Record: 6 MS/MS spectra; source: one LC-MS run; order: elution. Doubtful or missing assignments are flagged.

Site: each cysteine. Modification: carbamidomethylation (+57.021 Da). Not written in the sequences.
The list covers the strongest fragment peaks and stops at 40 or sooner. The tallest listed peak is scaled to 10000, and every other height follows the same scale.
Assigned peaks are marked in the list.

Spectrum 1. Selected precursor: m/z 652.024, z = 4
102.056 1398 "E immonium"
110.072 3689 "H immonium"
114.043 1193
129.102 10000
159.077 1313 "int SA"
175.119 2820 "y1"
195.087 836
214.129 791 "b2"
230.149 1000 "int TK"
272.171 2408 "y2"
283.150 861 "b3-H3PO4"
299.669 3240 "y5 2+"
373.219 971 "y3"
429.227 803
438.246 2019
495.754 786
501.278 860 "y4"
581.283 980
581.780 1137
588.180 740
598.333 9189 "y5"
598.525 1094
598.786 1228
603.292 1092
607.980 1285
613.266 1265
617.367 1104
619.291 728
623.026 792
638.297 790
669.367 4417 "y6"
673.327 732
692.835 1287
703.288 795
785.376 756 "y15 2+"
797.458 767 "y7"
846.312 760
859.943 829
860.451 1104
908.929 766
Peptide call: RGS[Phospho]SSSS[Phospho]PEHSASSDSTKAPQTPR as its M+1 isotope
Certainty: unlikely, 20%
Lower-ranked matches: RGSSSS[Phospho]S[Phospho]PEHSASSDSTKAPQTPR as its M+1 isotope (unlikely, 5%); RGSS[Phospho]SSS[Phospho]PEHSASSDSTKAPQTPR as its M+1 isotope (unlikely, 5%); RGS[Phospho]S[Phospho]SSSPEHSASSDSTKAPQTPR as its M+1 isotope (unlikely, 5%)
Too few site-determining ions to place the modification firmly.
Measured neutral mass: 2604.067 Da (M+1 peak)

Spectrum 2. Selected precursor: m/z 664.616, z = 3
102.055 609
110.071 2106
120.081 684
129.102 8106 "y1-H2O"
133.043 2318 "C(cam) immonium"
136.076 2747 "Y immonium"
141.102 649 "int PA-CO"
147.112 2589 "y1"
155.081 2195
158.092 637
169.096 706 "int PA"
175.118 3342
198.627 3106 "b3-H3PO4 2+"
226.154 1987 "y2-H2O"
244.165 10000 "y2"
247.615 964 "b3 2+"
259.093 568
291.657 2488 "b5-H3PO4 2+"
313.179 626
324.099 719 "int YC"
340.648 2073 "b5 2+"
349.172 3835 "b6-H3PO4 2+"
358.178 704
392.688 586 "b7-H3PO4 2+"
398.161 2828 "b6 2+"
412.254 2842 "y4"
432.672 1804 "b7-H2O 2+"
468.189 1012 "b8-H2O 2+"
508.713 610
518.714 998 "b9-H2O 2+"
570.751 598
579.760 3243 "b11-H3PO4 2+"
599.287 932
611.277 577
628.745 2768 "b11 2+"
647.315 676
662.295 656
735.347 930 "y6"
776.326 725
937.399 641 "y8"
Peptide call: RRT[Phospho]ADDSATSDYCPAPK as its M+1 isotope
Certainty: confident, 99%
Lower-ranked matches: n/a
PTMs: phosphorylation on T3 | Backbone bonds with an ion: 8 of 16 | Measured neutral mass: 1990.826 Da (M+1 peak) | Order not shown by the fragments: R1-T3, A4-D5, S7-T9, S10-D11, Y12-C13, P14-A15

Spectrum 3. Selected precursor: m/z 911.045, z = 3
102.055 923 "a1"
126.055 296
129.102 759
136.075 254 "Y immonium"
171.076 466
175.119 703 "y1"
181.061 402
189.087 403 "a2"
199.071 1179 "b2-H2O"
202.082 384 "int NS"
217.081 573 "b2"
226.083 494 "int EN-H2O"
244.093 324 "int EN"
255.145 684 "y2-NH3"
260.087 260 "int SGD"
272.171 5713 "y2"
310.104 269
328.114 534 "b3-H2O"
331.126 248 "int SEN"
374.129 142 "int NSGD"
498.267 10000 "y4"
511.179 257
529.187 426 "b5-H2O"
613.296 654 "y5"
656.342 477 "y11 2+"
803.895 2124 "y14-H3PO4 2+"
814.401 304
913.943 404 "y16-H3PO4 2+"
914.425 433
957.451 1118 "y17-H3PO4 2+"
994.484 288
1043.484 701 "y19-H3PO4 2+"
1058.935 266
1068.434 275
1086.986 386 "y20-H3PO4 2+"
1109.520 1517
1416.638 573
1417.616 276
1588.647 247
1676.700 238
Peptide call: ESENSGDSGYPS[Phospho]EKRGELDDPEPR as its M+1 isotope
Certainty: probable, 90%
Lower-ranked matches: n/a
PTMs: phosphorylation on S12 | Backbone bonds with an ion: 6 of 23 | Measured neutral mass: 2730.113 Da (M+1 peak) | Order not shown by the fragments: E1-S2, E3-E13, K14-D19, P21-E22

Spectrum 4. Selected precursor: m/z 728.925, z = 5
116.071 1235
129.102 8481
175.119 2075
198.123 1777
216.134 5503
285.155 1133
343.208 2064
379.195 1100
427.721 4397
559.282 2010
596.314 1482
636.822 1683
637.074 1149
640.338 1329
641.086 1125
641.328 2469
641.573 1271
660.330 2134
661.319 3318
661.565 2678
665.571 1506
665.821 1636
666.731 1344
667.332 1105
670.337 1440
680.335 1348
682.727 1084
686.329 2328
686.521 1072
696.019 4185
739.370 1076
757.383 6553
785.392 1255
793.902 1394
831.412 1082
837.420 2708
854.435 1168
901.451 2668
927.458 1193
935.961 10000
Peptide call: unknown
Measured neutral mass: 3639.589 Da

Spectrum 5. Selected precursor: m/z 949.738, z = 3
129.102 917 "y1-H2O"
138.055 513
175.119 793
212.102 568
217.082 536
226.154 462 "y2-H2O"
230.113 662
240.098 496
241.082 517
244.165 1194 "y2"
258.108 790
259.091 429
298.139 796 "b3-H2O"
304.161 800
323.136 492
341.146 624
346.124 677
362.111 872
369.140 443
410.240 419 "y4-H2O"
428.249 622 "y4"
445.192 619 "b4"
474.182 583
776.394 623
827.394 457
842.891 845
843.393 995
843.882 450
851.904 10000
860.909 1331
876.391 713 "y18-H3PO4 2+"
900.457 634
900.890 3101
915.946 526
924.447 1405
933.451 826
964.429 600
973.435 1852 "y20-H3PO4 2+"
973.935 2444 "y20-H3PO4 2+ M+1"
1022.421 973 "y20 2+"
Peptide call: VSEEQTQPPS[Phospho]PAGAGMSTAMGRS[Phospho]PSPK as its M+2 isotope
Certainty: unlikely, 30%
Lower-ranked matches: VSEEQTQPPSPAGAGMS[Phospho]TAMGRS[Phospho]PSPK as its M+2 isotope (unlikely, 5%); VSEEQTQPPS[Phospho]PAGAGMSTAMGRSPS[Phospho]PK as its M+2 isotope (unlikely, 5%)
Too few site-determining ions to place the modification firmly.
Measured neutral mass: 2846.192 Da (M+2 peak)

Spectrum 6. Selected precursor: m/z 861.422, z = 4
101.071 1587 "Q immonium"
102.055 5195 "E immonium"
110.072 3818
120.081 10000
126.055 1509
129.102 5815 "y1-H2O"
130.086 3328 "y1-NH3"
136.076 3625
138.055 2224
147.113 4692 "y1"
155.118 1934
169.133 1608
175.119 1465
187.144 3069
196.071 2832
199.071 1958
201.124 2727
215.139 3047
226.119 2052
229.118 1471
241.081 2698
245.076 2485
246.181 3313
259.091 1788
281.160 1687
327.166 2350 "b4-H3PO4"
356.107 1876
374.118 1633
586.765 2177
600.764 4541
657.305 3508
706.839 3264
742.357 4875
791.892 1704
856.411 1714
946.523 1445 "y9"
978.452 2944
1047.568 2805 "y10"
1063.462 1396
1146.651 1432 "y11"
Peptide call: GSS[Phospho]LSGTDDGAQEVVKDILEDVVTSAIKEAAEK as its M+1 isotope
Certainty: unlikely, 20%
Lower-ranked matches: GS[Phospho]SLSGTDDGAQEVVKDILEDVVTSAIKEAAEK as its M+1 isotope (unlikely, 15%); GSSLS[Phospho]GTDDGAQEVVKDILEDVVTSAIKEAAEK as its M+1 isotope (unlikely, 15%); GSSLSGT[Phospho]DDGAQEVVKDILEDVVTSAIKEAAEK as its M+1 isotope (unlikely, 10%)
Too few site-determining ions to place the modification firmly.
Measured neutral mass: 3441.659 Da (M+1 peak)

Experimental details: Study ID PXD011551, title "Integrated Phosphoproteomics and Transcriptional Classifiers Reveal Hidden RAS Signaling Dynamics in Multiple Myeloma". Organism(s): Homo sapiens. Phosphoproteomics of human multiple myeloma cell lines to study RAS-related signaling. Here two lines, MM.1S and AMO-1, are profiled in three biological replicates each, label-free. Experimental condition: health: multiple myeloma; strain: AMO-1; extract: phosphopeptide enrichment (Fe3+-IMAC). Digested with trypsin. MS2 spectra: HCD, acquired on Q Exactive Plus.